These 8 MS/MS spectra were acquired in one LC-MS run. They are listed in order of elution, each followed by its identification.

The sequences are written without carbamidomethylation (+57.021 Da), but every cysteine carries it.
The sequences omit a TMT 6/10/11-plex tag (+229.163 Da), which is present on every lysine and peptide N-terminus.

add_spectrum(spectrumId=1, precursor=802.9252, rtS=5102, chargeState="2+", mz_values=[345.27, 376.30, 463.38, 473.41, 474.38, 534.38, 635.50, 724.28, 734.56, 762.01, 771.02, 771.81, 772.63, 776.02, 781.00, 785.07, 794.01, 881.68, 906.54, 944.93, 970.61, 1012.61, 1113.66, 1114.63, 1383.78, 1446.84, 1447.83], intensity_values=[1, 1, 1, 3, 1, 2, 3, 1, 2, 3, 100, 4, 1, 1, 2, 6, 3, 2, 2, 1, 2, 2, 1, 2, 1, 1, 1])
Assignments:
y1	376.30
y2	463.38
y3	534.38
y4	635.50
y5	734.56
b1	345.27
b6	970.61
precursor-H2O^2+	794.01
Best candidate: DM[Oxidation]TMFVTASK
Confidence in the match: 90%
Runners-up: none in contention
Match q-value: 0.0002

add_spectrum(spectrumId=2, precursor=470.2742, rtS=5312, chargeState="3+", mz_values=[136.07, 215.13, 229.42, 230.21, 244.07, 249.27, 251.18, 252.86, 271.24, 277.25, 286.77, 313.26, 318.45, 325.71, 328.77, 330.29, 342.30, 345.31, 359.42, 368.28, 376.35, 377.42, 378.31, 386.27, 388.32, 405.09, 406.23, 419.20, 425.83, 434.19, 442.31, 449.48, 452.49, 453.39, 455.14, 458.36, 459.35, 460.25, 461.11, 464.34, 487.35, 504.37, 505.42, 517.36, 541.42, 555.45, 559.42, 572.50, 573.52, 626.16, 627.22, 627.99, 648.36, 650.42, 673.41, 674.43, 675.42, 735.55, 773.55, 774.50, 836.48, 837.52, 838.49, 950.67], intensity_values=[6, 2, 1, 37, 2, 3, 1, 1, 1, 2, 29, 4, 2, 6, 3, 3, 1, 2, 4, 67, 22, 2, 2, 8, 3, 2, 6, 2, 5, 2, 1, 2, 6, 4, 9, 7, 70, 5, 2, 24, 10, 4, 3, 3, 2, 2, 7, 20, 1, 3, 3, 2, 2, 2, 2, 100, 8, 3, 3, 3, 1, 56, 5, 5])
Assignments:
y1	376.35
b2	458.36
b7^2+	517.36
y2-H2O	487.35
y3-NH3	559.42
precursor-H2O^3+	464.34
y1 isotope	377.42
Best candidate: DIDFLAEK
Confidence in the match: 90%
Runners-up: none in contention
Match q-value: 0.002

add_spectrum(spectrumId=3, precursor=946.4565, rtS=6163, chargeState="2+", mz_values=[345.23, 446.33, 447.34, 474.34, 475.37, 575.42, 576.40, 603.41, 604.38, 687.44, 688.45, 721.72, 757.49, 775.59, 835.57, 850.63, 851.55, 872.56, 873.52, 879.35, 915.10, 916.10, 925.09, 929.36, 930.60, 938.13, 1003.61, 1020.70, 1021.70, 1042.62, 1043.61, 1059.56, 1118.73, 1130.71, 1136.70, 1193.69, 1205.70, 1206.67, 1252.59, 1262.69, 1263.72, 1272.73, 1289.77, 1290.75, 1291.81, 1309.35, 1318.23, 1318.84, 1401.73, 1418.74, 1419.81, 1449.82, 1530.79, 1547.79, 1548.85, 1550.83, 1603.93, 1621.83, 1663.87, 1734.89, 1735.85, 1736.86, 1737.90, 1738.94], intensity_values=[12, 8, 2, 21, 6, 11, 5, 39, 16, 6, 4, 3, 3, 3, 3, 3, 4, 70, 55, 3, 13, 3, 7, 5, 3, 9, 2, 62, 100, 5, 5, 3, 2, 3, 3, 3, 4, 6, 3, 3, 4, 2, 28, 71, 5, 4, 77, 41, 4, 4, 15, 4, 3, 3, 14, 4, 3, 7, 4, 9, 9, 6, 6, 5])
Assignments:
y6	687.44
y7	850.63
y9	1020.70
y12	1289.77
y13	1418.74
y14	1547.79
b1	345.23
b2	474.34
b3	603.41
b5	757.49
b6	872.56
b8	1042.62
b9	1205.70
b10	1262.69
y9-NH3	1003.61
y10-NH3	1118.73
y12-NH3	1272.73
y13-NH3	1401.73
y14-NH3	1530.79
a2	446.33
a3	575.42
b2 isotope	475.37
b3 isotope	604.38
y6 isotope	688.45
Best candidate: DEEPGDGLYGWTAPR
Confidence in the match: 99%
Runners-up: none in contention
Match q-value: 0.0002

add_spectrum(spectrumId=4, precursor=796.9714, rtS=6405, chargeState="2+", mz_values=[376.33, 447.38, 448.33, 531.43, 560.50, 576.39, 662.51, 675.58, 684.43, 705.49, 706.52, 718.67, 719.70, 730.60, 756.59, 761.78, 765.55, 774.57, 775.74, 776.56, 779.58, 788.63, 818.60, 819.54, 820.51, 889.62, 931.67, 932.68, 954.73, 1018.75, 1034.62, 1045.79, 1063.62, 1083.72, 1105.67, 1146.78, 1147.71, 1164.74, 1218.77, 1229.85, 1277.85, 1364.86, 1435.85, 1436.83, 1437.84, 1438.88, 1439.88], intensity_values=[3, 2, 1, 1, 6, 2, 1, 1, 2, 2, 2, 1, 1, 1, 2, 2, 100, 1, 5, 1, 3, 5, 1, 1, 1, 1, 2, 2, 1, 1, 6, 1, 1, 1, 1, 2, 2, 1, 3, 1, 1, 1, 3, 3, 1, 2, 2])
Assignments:
y1	376.33
y2	447.38
y4	705.49
Best candidate: AM[Oxidation]TILLEEAK
Confidence in the match: 90%
Runners-up: none in contention
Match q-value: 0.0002

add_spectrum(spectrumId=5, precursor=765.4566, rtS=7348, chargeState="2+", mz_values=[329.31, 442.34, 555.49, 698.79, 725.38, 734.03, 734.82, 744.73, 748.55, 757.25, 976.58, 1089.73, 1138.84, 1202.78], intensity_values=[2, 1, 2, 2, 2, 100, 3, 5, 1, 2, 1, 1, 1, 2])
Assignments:
b1	329.31
b2	442.34
b3	555.49
Best candidate: VLLNIGQQM[Oxidation]LR
Confidence in the match: 90%
Runners-up: none in contention
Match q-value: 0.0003

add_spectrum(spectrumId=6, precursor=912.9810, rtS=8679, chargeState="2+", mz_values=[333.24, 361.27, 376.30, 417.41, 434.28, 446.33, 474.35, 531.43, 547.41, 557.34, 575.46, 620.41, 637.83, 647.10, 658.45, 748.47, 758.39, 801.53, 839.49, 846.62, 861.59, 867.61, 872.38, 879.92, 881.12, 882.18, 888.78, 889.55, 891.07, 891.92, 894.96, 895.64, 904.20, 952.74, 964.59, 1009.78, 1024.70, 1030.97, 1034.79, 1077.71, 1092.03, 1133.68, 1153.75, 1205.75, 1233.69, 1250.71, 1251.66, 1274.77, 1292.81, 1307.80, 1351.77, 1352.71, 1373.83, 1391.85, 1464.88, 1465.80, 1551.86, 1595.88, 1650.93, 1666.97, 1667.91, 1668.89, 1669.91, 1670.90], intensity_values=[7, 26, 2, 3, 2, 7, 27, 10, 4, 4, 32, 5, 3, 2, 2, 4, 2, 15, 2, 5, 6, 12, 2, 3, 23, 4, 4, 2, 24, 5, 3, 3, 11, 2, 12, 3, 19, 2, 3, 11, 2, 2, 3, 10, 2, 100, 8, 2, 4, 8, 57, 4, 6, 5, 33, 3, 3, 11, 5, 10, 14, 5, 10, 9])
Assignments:
y3	434.28
y5	620.41
y6	748.47
y7	861.59
y8	1024.70
y9	1153.75
y10	1250.71
y11	1351.77
y12	1464.88
b1	361.27
b2	474.35
b3	575.46
b5	801.53
b6	964.59
b7	1077.71
b8	1205.75
b9	1292.81
b10	1391.85
b11	1551.86
b12	1650.93
y3-NH3	417.41
y10-NH3	1233.69
b3-H2O	557.34
b9-H2O	1274.77
b10-H2O	1373.83
a1	333.24
a2	446.33
a3	547.41
precursor-H2O^2+	904.20
y10 isotope	1251.66
y11 isotope	1352.71
y12 isotope	1465.80
Best candidate: MITPEYLQSVCVR
Confidence in the match: 99%
Runners-up: none in contention
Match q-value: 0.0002

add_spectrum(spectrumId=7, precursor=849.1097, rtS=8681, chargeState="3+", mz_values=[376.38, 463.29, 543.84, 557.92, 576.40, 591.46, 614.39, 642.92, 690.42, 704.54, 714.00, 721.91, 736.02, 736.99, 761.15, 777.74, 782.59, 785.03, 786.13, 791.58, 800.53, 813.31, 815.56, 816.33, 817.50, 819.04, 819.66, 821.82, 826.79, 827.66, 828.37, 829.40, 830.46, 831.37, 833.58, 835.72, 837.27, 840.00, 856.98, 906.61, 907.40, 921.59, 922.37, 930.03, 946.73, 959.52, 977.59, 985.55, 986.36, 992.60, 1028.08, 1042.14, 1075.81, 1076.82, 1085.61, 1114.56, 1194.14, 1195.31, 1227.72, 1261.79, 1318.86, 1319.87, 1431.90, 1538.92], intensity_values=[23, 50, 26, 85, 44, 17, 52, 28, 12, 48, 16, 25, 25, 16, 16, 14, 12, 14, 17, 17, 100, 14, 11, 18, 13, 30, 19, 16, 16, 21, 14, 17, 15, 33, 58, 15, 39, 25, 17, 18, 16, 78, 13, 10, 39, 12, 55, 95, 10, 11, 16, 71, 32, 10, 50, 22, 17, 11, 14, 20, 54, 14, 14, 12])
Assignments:
y1	376.38
y2	463.29
y4	704.54
y5	833.58
y6	946.73
y7	1075.81
y8	1261.79
y9	1318.86
y10	1431.90
y11^2+	785.03
b4	690.42
b6	906.61
b7	977.59
b8	1114.56
b8^2+	557.92
b9	1227.72
b9^2+	614.39
b10^2+	642.92
b11^2+	736.02
b12^2+	800.53
b13^2+	856.98
b14^2+	921.59
b16^2+	1042.14
b17^2+	1085.61
y5-H2O	815.56
b7-H2O	959.52
b3 or y3	576.40
b12-H2O^2+ or a5	791.58
b15^2+ or y15^2+	985.55
y7 isotope	1076.82
y9 isotope	1319.87
Best candidate: QSMNESAHLGWELEQLSK
Confidence in the match: 99%
Runners-up: none in contention
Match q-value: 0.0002

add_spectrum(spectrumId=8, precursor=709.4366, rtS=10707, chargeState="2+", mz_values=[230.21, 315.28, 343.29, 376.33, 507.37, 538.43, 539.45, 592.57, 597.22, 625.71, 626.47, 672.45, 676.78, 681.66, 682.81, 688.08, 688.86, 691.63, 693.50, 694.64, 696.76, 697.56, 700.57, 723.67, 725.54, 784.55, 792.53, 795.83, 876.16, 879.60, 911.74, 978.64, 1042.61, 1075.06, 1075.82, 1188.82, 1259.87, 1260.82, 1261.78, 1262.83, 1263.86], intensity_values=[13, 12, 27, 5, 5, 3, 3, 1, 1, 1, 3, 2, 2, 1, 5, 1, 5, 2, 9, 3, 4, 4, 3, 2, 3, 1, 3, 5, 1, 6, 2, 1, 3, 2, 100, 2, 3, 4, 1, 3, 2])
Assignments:
y1	376.33
y2	507.37
y3	693.50
y4	792.53
y5	879.60
y6	978.64
y7	1075.82
y7^2+	538.43
b1	343.29
b3	539.45
b4	626.47
b5	725.54
b6	911.74
b7	1042.61
a1	315.28
precursor-H2O^2+	700.57
y3 isotope	694.64
Best candidate: IPVSVWMK
Confidence in the match: 99%
Runners-up: none in contention
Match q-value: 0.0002

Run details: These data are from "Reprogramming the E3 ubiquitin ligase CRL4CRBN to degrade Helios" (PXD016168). In terms of species, the sample is from Homo sapiens. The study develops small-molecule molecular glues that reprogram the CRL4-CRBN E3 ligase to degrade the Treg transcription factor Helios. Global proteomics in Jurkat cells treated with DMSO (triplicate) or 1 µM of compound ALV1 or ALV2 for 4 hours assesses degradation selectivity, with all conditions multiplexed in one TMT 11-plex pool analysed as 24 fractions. Digestion of the proteins employed trypsin. Measured on Orbitrap Fusion Lumos (CID). Fragment masses are of low resolution, good to about 0.5 m/z.